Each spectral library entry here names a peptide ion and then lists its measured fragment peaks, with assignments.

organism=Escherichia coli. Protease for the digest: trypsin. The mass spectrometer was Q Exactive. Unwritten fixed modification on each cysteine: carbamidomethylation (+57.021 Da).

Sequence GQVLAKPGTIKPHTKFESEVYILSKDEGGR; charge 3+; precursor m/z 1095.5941
[129.102, 36], [148.075, 9], [148.086, 10], [148.094, 9], [148.103, 16], [148.111, 27], [148.121, 38], [148.132, 17], [148.140, 12], [148.149, 8]
[148.176, 8], [148.501, 9], [186.087, 81] (b2), [200.140, 21] (int. AK), [255.144, 9], [264.503, 11], [285.156, 84] (b3), [289.162, 17] (y3), [302.242, 8], [313.424, 9]
[349.282, 10], [356.193, 21], [369.214, 13] (int. PGTI), [385.069, 11], [398.240, 32] (b4), [405.413, 9], [418.205, 37] (y4), [469.277, 39] (b5), [497.308, 16] (int. PGTIK), [731.419, 15]
[747.283, 13], [748.064, 11], [748.360, 21] (y7), [822.906, 12], [861.444, 16] (y8), [897.145, 16], [917.531, 18], [940.174, 14], [974.529, 17] (y9), [979.494, 14] (y17 2+)
[1024.490, 14], [1033.512, 12], [1050.533, 11], [1075.093, 13], [1077.905, 14], [1089.146, 12], [1089.918, 13] (precursor-NH3 3+), [1102.499, 11], [1137.594, 20] (y10), [1161.106, 15]
[1236.659, 15] (y11), [1237.674, 20], [1316.295, 12], [1335.695, 15] (y24-H2O 2+), [1344.705, 100] (y24 2+), [1409.254, 28], [1415.991, 12], [1444.769, 33], [1445.294, 17], [1452.738, 22] (y13)
[1728.837, 17] (y15), [1729.843, 21] (y15 isotope), [1847.480, 11], [1857.953, 14]
Confidence: secure

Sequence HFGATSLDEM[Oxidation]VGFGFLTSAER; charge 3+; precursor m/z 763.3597
[101.071, 5], [102.055, 9] (immonium E), [103.055, 7], [110.072, 39] (immonium H), [116.071, 7], [120.081, 100] (immonium F), [129.102, 5], [130.065, 5], [136.076, 26], [158.092, 4] (y1-NH3)
[159.092, 10], [165.055, 8], [173.092, 5] (int. AT), [175.119, 44] (y1), [177.102, 16] (int. FG-CO), [182.081, 10], [203.085, 4], [205.097, 16] (int. FG), [213.087, 5], [215.103, 9]
[229.118, 6] (int. LD), [242.113, 5], [245.077, 15] (int. DE), [257.140, 18] (a2), [259.074, 6] (int. EM[Oxidation]-H2O), [262.119, 12] (int. GFG), [269.125, 5], [277.085, 16] (int. EM[Oxidation]), [285.134, 14] (b2), [288.119, 5] (int. SAE)
[304.161, 5] (y2), [316.168, 6], [344.145, 10], [374.102, 8] (int. DEM[Oxidation]-H2O), [375.198, 8] (y3), [381.192, 5], [392.112, 9] (int. DEM[Oxidation]), [393.224, 4], [413.193, 7] (b4), [462.231, 18] (y4)
[479.717, 8] (b9 2+), [514.241, 10] (b5), [544.228, 6] (b10-H2O 2+), [553.736, 7], [563.279, 36] (y5), [563.331, 6], [583.262, 6] (b6-H2O), [601.272, 10] (b6), [676.363, 25] (y6), [696.347, 5] (b7-H2O)
[714.357, 11] (b7), [733.825, 4], [734.394, 7], [823.431, 15] (y7), [829.385, 17] (b8), [880.452, 50] (y8), [921.942, 5], [958.426, 28] (b9), [1027.522, 19] (y9), [1084.541, 57] (y10)
[1105.463, 26] (b10), [1183.609, 14] (y11), [1261.552, 5] (b12), [1262.552, 5] (b12 isotope)
Confidence: secure

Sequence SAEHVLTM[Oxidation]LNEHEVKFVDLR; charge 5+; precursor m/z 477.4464
[120.081, 8] (immonium F), [129.102, 18], [131.082, 33] (a2), [159.076, 9] (b2), [175.119, 10] (y1), [185.092, 4], [185.165, 8], [219.149, 5], [221.103, 7], [237.134, 6] (int. HV)
[239.114, 3] (int. EH-CO), [249.098, 19] (int. EH-H2O), [267.109, 22] (int. EH), [271.176, 4] (y2-NH3), [288.203, 100] (y2), [325.187, 3] (y5 2+), [338.146, 12] (int. AEH), [348.166, 7] (int. EHV-H2O), [366.177, 10] (int. EHV), [381.152, 3] (int. NEH)
[381.548, 4] (y9 3+), [389.235, 6] (y6 2+), [397.183, 4] (a4), [403.230, 29] (y3), [425.178, 18] (b4), [437.214, 5] (int. AEHV), [438.770, 5] (y7 2+), [474.247, 4], [494.785, 4], [496.251, 5] (a5)
[502.298, 17] (y4), [508.781, 4], [509.031, 5], [524.247, 13] (b5), [525.031, 4], [537.040, 5], [541.291, 4], [550.297, 5], [558.799, 4], [559.050, 5]
[559.299, 5], [571.819, 12] (y9 2+), [575.803, 4], [582.968, 6] (y14 3+), [583.301, 9] (y14 3+ isotope), [609.263, 4], [627.336, 7] (y10-H2O 2+), [636.341, 8] (y10 2+), [649.367, 36] (y5), [684.850, 4] (y11-NH3 2+)
[693.362, 18] (y11 2+), [698.853, 4], [720.369, 4] (b7-H2O), [722.348, 4], [749.903, 13] (y12 2+), [750.406, 14] (y12 2+ isotope), [755.394, 5], [777.463, 10] (y6), [791.425, 8] (y13-CH4SO 2+), [823.422, 7] (y13 2+)
[873.947, 6] (y14 2+), [876.531, 9] (y7), [1005.576, 6] (y8), [1098.523, 5]
Confidence: secure

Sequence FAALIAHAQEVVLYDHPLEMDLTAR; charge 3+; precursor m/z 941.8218
[110.072, 100] (immonium H), [120.081, 36] (immonium F), [136.076, 9] (immonium Y), [175.119, 22] (y1), [181.108, 7] (int. AH-CO), [183.149, 12] (int. PL-CO), [191.118, 18] (a2), [192.077, 7], [199.181, 8], [200.103, 14] (int. AQ)
[209.103, 39] (int. AH), [209.927, 38], [211.144, 12] (int. PL), [219.113, 58] (b2), [225.098, 9], [235.119, 7] (int. HP), [243.134, 9] (int. LE), [256.166, 7] (int. AAL), [280.141, 10] (int. AHA), [290.150, 99] (b3)
[304.829, 18], [322.187, 7] (int. IAH), [329.146, 9] (int. AQE), [332.197, 7], [340.186, 14] (int. PLE), [361.188, 7], [375.240, 24] (a4), [403.234, 28] (b4), [428.214, 11] (int. AQEV), [460.288, 37] (y4)
[474.271, 7], [488.323, 10] (a5), [516.317, 8] (b5), [523.271, 8] (y9 2+), [537.242, 10], [565.271, 8], [591.802, 7] (y10 2+), [636.309, 9], [696.419, 7] (a7), [706.355, 14] (y6)
[724.413, 10] (b7), [835.396, 7] (y7), [848.461, 7], [869.454, 11], [870.121, 11], [936.481, 7], [937.151, 7], [948.480, 7] (y8), [949.486, 7] (y8 isotope), [1045.534, 82] (y9)
[1050.518, 11] (y18 2+), [1052.553, 12] (b10), [1119.051, 27] (y19 2+), [1151.626, 7] (b11), [1152.625, 10], [1154.572, 18] (y20 2+), [1155.073, 28] (y20 2+ isotope), [1182.593, 28] (y10), [1211.615, 7], [1250.687, 10] (b12)
[1251.689, 11] (b12 isotope), [1460.686, 11] (y12), [1573.768, 10] (y13), [1641.858, 10] (b15)
Confidence: secure